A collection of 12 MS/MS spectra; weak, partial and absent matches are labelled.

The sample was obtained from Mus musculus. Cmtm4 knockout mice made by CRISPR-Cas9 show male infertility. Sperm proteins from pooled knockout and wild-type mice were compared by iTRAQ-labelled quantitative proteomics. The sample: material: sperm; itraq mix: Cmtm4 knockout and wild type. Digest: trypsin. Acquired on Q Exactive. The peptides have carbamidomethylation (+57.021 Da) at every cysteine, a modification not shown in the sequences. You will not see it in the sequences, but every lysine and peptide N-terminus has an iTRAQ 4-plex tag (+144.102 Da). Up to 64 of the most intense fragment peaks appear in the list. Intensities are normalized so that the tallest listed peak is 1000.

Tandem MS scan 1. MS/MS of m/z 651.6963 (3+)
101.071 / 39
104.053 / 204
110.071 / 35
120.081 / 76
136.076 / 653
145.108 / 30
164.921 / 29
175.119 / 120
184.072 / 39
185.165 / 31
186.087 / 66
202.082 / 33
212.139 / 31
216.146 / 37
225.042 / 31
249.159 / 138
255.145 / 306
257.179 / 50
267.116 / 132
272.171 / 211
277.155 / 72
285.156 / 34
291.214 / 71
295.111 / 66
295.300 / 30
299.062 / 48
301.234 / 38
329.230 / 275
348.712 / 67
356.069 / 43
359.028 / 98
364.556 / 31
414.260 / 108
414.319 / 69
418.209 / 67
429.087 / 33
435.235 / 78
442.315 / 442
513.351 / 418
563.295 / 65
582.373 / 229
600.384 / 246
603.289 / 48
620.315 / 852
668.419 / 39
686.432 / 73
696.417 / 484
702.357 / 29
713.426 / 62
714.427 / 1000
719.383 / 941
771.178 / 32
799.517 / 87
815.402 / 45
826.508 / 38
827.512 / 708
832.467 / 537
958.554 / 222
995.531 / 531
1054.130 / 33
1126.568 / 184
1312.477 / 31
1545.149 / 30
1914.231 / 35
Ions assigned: {"Imm-Q": 101.071, "Imm-M": 104.053, "Imm-Y": 136.076, "whole tag": 145.108, "y1": 175.119, "internal-SN-H2O": 184.072, "internal-GQ": 186.087, "internal-SN": 202.082, "b1": 216.146, "internal-YI-CO": 249.159, "y2-NH3": 255.145, "internal-MY-CO": 267.116, "y2": 272.171, "internal-YI": 277.155, "internal-VGQ": 285.156, "internal-MY": 295.111, "a2": 301.234, "b2": 329.230, "a3": 414.319, "y3-NH3": 418.209, "y3": 435.235, "b3": 442.315, "b4": 513.351, "y4": 563.295, "b5-H2O": 582.373, "b5": 600.384, "y5-NH3": 603.289, "y5": 620.315, "a6": 686.432, "b6-H2O": 696.417, "y6-NH3": 702.357, "b6": 714.427, "y6": 719.383, "a7": 799.517, "b7": 827.512, "y7": 832.467, "b8": 958.554, "y8": 995.531, "y9": 1126.568}
Best hit: AIIASNIMYIVGQYPR (99%)
Calculated monoisotopic mass: 1952.0675 Da
Precursor mass error: -0.2 ppm
Protein's organism: Mus musculus
Neutral mass: 1952.067 Da
Residues the ladder does not order: none

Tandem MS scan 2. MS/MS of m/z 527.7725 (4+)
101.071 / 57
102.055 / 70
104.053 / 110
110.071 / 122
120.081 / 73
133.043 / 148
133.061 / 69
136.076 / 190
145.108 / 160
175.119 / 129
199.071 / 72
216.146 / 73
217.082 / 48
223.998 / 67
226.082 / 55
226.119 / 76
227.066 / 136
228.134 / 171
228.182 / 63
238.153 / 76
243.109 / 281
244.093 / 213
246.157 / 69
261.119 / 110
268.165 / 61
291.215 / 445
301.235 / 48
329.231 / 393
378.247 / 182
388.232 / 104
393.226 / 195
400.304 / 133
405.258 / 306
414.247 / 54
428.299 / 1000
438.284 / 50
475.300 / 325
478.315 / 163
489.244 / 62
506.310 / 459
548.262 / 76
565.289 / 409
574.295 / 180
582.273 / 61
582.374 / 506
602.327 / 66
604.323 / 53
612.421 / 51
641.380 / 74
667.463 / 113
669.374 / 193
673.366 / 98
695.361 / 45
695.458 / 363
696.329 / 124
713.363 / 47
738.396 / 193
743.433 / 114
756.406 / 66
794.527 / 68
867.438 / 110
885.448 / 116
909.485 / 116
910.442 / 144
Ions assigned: {"Imm-E": 102.055, "Imm-C(cam)": 133.043, "whole tag": 145.108, "y3++": 238.153, "y1": 291.215, "y2": 378.247, "y3": 475.300, "b3": 489.244, "b4": 602.327}
Best hit: NETLGGTCLNVGCIPSK (90%)
Calculated monoisotopic mass: 2107.0645 Da
Precursor mass error: -1.7 ppm
Protein's organism: Mus musculus
Neutral mass: 2107.061 Da
Residues the ladder does not order: N1-T3, G5-I14

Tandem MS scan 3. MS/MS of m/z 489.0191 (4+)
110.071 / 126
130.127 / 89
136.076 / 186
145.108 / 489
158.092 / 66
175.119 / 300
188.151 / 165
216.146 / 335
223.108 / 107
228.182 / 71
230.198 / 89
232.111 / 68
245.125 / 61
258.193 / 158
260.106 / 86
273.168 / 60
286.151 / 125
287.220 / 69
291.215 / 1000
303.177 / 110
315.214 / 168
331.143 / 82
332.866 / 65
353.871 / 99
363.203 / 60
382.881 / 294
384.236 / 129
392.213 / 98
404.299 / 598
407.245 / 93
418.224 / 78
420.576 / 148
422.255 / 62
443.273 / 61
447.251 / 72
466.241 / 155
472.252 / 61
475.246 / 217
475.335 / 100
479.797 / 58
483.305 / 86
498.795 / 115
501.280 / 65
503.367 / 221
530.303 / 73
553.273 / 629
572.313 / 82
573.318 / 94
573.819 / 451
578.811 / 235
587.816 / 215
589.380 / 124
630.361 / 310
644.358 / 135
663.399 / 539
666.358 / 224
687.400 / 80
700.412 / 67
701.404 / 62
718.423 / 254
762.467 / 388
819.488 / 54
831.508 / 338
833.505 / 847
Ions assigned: {"Imm-Y": 136.076, "whole tag": 145.108, "y1-NH3": 158.092, "y1": 175.119, "y2-NH3": 286.151, "y2": 303.177, "b6+++": 363.203, "b7+++": 392.213, "b4-NH3++": 407.245, "y3": 466.241, "y4": 553.273, "b7-H2O++": 578.811, "b7++": 587.816, "b8++": 644.358, "y5": 666.358}
Best hit: KQERPCSLLSYQR (98%)
Calculated monoisotopic mass: 1952.0505 Da
Precursor mass error: -1.7 ppm
Protein's organism: Mus musculus
Neutral mass: 1952.047 Da
Residues the ladder does not order: K1-C6

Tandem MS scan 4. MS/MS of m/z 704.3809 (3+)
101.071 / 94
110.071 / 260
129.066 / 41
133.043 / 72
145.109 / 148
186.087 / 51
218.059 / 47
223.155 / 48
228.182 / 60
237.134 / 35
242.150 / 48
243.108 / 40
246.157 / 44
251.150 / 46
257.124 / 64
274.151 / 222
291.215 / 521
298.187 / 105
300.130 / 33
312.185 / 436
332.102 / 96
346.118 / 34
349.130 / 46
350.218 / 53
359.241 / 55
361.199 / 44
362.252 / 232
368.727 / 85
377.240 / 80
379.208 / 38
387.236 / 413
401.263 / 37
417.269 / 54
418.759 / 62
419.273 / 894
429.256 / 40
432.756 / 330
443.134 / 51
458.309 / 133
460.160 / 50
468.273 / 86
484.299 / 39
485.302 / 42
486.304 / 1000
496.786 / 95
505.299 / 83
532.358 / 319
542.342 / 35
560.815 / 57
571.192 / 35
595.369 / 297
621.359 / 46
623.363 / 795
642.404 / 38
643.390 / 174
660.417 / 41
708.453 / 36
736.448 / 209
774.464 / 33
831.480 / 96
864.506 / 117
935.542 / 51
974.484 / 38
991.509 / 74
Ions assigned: {"Imm-Q": 101.071, "Imm-H": 110.071, "internal-AG": 129.066, "Imm-C(cam)": 133.043, "whole tag": 145.109, "internal-GQ": 186.087, "internal-CG": 218.059, "internal-HI-CO": 223.155, "internal-VH": 237.134, "internal-IQ": 242.150, "internal-NQ": 243.108, "a1": 246.157, "internal-HI": 251.150, "internal-QAG": 257.124, "b1": 274.151, "y1": 291.215, "internal-GNQ": 300.130, "b4++": 312.185, "internal-CGN": 332.102, "internal-GQC": 346.118, "internal-IVH": 350.218, "a2": 359.241, "y2": 362.252, "b5++": 368.727, "internal-HIQ": 379.208, "b2": 387.236, "y3-H2O": 401.263, "y3": 419.273, "b6++": 432.756, "a3": 458.309, "internal-QCGN": 460.160, "b7++": 468.273, "b3": 486.304, "b8++": 496.786, "y4": 532.358, "b9++": 560.815, "a4": 595.369, "b4": 623.363, "y5-NH3": 643.390, "y5": 660.417, "a5": 708.453, "b5": 736.448, "y6": 774.464, "y7": 831.480, "b6": 864.506, "b7": 935.542, "y8-NH3": 974.484, "y8": 991.509}
Best hit: EIVHIQAGQCGNQIGAK (50%); EIVHLQAGQCGNQIGAK (50%)
Leucine and isoleucine cannot be told apart here.
Neutral mass: 2110.121 Da

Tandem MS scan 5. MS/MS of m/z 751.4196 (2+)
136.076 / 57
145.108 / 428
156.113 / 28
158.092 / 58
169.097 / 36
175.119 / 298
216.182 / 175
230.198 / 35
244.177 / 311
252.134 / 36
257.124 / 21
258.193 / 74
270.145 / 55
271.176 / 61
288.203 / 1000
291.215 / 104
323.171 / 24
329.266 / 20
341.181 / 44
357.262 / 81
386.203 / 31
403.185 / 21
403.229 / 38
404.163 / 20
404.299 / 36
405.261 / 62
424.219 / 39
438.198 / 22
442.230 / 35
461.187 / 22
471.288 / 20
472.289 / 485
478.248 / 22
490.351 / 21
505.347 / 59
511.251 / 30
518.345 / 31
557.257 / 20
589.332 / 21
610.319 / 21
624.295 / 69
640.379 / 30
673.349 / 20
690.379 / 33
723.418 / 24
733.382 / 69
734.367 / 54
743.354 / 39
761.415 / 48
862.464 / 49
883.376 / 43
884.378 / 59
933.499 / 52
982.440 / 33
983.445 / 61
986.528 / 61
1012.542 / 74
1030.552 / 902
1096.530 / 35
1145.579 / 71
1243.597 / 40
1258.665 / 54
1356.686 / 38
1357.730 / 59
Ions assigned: {"whole tag": 145.108, "y1-NH3": 158.092, "internal-PA": 169.097, "y1": 175.119, "a1": 216.182, "b1": 244.177, "internal-PAT-H2O": 252.134, "internal-PAT": 270.145, "y2-NH3": 271.176, "y2": 288.203, "a2": 329.266, "internal-PATA": 341.181, "b2": 357.262, "y3-NH3": 386.203, "internal-TSVD": 403.185, "y3": 403.229, "internal-PATAT": 442.230, "b3": 472.289, "y5": 589.332, "b5": 640.379, "y6-NH3": 673.349, "y6": 690.379, "b6-H2O": 723.418, "y7": 761.415, "y8": 862.464, "y9": 933.499, "y10-H2O": 1012.542, "y10": 1030.552, "y11": 1145.579, "y12": 1258.665}
Best hit: VIDPATATSVDLR (99%)
Calculated monoisotopic mass: 1500.8270 Da
Precursor mass error: -1.5 ppm
Protein's organism: Mus musculus
Neutral mass: 1500.825 Da
Residues the ladder does not order: S9-V10

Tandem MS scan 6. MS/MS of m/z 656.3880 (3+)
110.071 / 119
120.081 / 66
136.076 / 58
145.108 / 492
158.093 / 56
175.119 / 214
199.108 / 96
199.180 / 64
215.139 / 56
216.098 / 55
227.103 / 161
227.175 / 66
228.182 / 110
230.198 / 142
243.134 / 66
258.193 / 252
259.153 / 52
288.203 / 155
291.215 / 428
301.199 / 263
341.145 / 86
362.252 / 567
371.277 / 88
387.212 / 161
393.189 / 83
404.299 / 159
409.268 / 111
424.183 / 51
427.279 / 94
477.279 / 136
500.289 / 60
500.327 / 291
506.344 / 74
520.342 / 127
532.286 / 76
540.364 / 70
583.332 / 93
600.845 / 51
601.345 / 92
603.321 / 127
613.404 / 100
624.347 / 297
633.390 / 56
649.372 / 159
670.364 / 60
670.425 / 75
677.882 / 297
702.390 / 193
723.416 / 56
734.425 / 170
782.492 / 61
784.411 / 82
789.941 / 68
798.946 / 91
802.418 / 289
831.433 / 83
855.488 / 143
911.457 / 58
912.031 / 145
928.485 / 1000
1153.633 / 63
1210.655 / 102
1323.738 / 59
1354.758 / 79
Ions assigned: {"whole tag": 145.108, "y1-NH3": 158.093, "y1": 175.119, "internal-PE-CO": 199.108, "internal-LE-CO": 215.139, "internal-PE": 227.103, "a1": 230.198, "internal-LE": 243.134, "b1": 258.193, "b2": 371.277, "internal-GPK": 427.279, "b7++": 520.342, "y4": 532.286, "internal-LGPK": 540.364, "y9++": 600.845, "y5": 603.321, "b4": 613.404, "b9++": 633.390, "y10++": 649.372, "b5": 670.425, "y11++": 677.882, "y6": 702.390, "y12++": 734.425, "y13-H2O++": 789.941, "y13++": 798.946, "y7": 831.433, "y14++": 855.488, "y8-NH3": 911.457, "y8": 928.485, "y11": 1354.758}
Best hit: LLELGPKPEVAQQTR (99%)
Calculated monoisotopic mass: 1966.1455 Da
Precursor mass error: -1.7 ppm
Protein's organism: Mus musculus
Neutral mass: 1966.142 Da
Residues the ladder does not order: Q12-T14

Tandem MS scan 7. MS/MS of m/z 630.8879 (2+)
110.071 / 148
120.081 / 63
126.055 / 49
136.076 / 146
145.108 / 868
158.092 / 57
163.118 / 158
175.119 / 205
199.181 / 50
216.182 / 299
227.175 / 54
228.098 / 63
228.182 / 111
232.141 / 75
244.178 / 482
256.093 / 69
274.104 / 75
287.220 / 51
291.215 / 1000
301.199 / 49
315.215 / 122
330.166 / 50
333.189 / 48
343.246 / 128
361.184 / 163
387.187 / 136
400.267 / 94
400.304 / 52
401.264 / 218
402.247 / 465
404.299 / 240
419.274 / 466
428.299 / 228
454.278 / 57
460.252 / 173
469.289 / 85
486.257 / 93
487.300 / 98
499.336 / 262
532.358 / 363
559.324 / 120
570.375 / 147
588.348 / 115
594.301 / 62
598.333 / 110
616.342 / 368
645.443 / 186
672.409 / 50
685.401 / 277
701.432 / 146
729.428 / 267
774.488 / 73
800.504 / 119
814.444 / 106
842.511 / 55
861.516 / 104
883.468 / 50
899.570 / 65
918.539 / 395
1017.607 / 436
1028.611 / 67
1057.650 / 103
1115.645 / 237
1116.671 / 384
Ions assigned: {"whole tag": 145.108, "internal-LI-CO": 199.181, "a1": 216.182, "internal-LI": 227.175, "b1": 244.178, "internal-GSE-H2O": 256.093, "internal-GSE": 274.104, "y1": 291.215, "internal-SEL": 330.166, "b2": 343.246, "internal-GSEL": 387.187, "b3": 400.267, "y2-H2O": 401.264, "y2-NH3": 402.247, "y2": 419.274, "b4-H2O": 469.289, "b4": 487.300, "y3": 532.358, "a5": 588.348, "b5-H2O": 598.333, "b5": 616.342, "y4": 645.443, "a6": 701.432, "b6": 729.428, "y5": 774.488, "b7": 842.511, "y6": 861.516, "y7": 918.539, "y8": 1017.607}
Best hit: VVGSELIQK (90%)
Calculated monoisotopic mass: 1259.7693 Da
Precursor mass error: -6.4 ppm
Protein's organism: Mus musculus
Neutral mass: 1259.761 Da
Residues the ladder does not order: none

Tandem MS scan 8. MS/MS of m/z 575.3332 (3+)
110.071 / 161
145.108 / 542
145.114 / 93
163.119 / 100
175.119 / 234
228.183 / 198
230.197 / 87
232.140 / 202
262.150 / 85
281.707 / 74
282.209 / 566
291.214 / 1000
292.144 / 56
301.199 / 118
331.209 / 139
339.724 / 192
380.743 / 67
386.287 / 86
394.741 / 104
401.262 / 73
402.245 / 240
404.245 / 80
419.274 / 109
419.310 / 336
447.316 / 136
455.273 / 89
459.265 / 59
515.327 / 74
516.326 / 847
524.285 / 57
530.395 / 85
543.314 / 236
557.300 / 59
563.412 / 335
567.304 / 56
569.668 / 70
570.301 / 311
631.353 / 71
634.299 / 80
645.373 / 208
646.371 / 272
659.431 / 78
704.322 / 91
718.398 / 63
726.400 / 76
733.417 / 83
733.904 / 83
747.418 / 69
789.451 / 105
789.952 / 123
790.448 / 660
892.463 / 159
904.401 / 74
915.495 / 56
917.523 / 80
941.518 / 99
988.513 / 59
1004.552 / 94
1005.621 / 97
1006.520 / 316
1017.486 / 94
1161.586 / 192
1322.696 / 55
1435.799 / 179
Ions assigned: {"whole tag": 145.108, "a1": 230.197, "y2++": 282.209, "y1": 291.214, "y3-NH3++": 331.209, "y3++": 339.724, "b4++": 394.741, "y4++": 404.245, "b5++": 459.265, "y6-H2O++": 524.285, "b2": 530.395, "y2": 563.412, "p-NH3+++": 569.668, "b3": 659.431, "y8++": 733.904, "y4-NH3": 790.448, "b5": 917.523, "b7": 1161.586}
Best hit: LKEEEEDKK (99%)
Calculated monoisotopic mass: 1722.9851 Da
Precursor mass error: -4.2 ppm
Protein's organism: Mus musculus
Neutral mass: 1722.978 Da
Residues the ladder does not order: none

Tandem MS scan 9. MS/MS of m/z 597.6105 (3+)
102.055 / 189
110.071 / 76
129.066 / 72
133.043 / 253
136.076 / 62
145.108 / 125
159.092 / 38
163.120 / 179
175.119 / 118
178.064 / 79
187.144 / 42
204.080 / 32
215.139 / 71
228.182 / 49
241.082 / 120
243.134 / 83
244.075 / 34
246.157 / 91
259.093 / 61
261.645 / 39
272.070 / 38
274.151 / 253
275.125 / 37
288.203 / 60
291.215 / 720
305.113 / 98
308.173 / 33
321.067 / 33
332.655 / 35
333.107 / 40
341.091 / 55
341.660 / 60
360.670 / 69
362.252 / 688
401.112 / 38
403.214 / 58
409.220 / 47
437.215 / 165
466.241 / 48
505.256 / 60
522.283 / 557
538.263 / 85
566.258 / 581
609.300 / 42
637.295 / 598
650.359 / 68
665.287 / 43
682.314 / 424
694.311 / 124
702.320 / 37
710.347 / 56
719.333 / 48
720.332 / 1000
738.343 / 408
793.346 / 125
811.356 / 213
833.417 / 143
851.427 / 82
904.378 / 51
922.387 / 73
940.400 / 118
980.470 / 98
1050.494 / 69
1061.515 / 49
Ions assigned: {"Imm-E": 102.055, "Imm-C(cam)": 133.043, "Imm-Y": 136.076, "whole tag": 145.108, "internal-TL-CO": 187.144, "internal-TL": 215.139, "internal-EE-H2O": 241.082, "internal-LE": 243.134, "a1": 246.157, "internal-EE": 259.093, "y3++": 261.645, "b1": 274.151, "y1": 291.215, "internal-CC": 321.067, "y4++": 341.660, "y2": 362.252, "a2": 409.220, "b2": 437.215, "y3-NH3": 505.256, "y3": 522.283, "a3": 538.263, "b3": 566.258, "a4": 609.300, "b4": 637.295, "y4-NH3": 665.287, "y4": 682.314, "a5": 710.347, "b5-H2O": 720.332, "b5": 738.343, "y5-H2O": 793.346, "y5": 811.356, "b6-H2O": 833.417, "b6": 851.427, "y6-H2O": 922.387, "y6": 940.400, "b7": 980.470}
Best hit: EYEATLEECCAK (99%)
Calculated monoisotopic mass: 1789.8106 Da
Precursor mass error: -0.5 ppm
Protein's organism: Bos taurus
Neutral mass: 1789.810 Da
Residues the ladder does not order: none

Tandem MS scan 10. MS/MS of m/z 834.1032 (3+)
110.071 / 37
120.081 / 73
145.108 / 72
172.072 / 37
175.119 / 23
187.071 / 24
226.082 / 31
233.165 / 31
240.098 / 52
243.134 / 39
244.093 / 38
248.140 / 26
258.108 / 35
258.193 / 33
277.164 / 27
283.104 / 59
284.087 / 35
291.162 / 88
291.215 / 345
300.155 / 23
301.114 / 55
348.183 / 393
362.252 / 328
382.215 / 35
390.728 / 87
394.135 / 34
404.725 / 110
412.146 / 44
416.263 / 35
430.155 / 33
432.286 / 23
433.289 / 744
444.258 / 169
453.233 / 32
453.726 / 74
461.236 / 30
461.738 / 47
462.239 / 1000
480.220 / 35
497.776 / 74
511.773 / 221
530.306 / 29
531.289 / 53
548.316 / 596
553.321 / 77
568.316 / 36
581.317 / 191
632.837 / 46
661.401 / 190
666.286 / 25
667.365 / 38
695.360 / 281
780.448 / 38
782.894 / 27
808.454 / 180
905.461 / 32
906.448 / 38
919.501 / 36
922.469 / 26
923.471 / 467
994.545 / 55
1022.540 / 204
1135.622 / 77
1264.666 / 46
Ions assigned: {"Imm-H": 110.071, "Imm-F": 120.081, "whole tag": 145.108, "internal-GN": 172.072, "internal-GE": 187.071, "internal-NE-H2O": 226.082, "internal-EQ-H2O": 240.098, "internal-LE": 243.134, "internal-NE": 244.093, "internal-EQ": 258.108, "b1": 258.193, "internal-EGN-H2O": 283.104, "b4++": 291.162, "y1": 291.215, "internal-LEG": 300.155, "internal-EGN": 301.114, "b5++": 348.183, "y2": 362.252, "b6++": 404.725, "a3": 416.263, "internal-EGNE": 430.155, "y3": 433.289, "b3": 444.258, "b7-H2O++": 453.233, "b7-NH3++": 453.726, "b7++": 462.239, "internal-HNID": 480.220, "b8++": 511.773, "y4-NH3": 530.306, "a4": 553.321, "b9++": 568.316, "b4": 581.317, "b10++": 632.837, "a5": 667.365, "b5": 695.360, "b13++": 782.894, "b7-H2O": 905.461, "b7-NH3": 906.448, "b7": 923.471, "a8": 994.545, "b8": 1022.540, "b9": 1135.622, "b10": 1264.666}
Best hit: LGEHNIDVLEGNEQFINAAK at M+1 (90%)
Calculated monoisotopic mass: 2498.3009 Da
Neutral mass: 2499.288 Da (M+1 peak)
Residues the ladder does not order: G2-E3, G11-E13, Q14-N17

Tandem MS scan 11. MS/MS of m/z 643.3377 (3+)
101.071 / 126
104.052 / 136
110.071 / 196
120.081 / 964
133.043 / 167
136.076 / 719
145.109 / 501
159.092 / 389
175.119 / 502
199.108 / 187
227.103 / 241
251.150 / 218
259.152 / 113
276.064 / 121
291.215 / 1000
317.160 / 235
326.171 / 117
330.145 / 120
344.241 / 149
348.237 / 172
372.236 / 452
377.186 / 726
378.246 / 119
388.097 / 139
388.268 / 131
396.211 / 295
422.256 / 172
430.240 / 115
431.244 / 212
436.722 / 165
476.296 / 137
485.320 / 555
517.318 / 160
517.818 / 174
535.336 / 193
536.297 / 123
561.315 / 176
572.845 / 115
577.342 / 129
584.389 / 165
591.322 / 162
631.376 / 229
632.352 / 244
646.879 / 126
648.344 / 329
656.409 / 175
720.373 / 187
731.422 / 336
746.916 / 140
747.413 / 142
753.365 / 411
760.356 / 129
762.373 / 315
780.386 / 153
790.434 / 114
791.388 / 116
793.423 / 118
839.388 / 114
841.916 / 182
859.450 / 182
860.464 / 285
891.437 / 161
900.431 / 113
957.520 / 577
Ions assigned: {"Imm-H": 110.071, "Imm-F": 120.081, "whole tag": 145.109, "Imm-W": 159.092, "y1": 175.119, "b1": 259.152, "internal-PEV": 326.171, "b5++": 377.186, "b2": 396.211, "y4": 561.315, "y5": 632.352, "y6": 731.422, "b5": 753.365, "y7": 860.464, "b6": 900.431, "y8": 957.520}
Best hit: NHIEDFAPEVAWVTR (90%)
Calculated monoisotopic mass: 1926.9710 Da
Precursor mass error: +10.5 ppm
Protein's organism: Mus musculus
Neutral mass: 1926.991 Da
Residues the ladder does not order: I3-D5, W12-T14

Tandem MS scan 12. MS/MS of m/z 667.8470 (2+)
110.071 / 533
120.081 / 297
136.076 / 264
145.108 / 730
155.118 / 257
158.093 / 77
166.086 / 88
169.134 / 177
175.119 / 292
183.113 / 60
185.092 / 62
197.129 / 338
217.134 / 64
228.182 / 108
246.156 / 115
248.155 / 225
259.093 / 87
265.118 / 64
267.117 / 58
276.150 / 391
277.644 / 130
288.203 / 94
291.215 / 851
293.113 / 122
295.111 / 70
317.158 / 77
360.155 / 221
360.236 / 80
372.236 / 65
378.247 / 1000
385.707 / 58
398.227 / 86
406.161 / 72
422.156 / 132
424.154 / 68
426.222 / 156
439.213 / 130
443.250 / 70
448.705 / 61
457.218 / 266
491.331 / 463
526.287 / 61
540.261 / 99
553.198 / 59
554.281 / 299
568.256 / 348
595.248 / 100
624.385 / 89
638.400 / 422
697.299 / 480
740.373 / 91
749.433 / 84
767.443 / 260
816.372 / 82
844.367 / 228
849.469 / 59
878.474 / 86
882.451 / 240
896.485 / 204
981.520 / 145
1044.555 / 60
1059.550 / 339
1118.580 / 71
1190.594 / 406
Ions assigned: {"Imm-F": 120.081, "Imm-Y": 136.076, "whole tag": 145.108, "a1": 248.155, "internal-EE": 259.093, "internal-YE-CO": 265.118, "b1": 276.150, "y1": 291.215, "internal-YE": 293.113, "y2-H2O": 360.236, "y2": 378.247, "internal-EEF": 406.161, "internal-YEE": 422.156, "b2": 439.213, "y3": 491.331, "a3": 540.261, "b3": 568.256, "y4": 638.400, "b4": 697.299, "y5-H2O": 749.433, "y5": 767.443, "a5": 816.372, "b5": 844.367, "y6-H2O": 878.474, "y6": 896.485, "y7": 1059.550}
Best hit: MYEEFLSK (99%)
Calculated monoisotopic mass: 1333.6832 Da
Precursor mass error: -2.8 ppm
Neutral mass: 1333.679 Da
Residues the ladder does not order: none